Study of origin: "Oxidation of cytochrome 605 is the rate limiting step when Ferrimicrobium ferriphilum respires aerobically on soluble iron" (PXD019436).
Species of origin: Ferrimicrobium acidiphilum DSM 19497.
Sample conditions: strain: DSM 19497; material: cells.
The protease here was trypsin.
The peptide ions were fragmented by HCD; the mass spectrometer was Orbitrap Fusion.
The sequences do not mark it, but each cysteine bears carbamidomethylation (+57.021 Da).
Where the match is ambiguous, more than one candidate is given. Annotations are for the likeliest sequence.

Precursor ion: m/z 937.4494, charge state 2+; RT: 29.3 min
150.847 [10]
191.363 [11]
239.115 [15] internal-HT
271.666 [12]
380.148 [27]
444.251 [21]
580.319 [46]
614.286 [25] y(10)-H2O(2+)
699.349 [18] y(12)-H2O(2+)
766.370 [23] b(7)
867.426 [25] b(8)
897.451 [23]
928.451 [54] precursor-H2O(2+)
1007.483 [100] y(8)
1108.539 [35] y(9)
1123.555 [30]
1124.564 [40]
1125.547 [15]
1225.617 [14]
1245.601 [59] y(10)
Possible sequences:
1. TIEDGIHTPDIYTENR	weak, 60%
2. something else	weak, 40%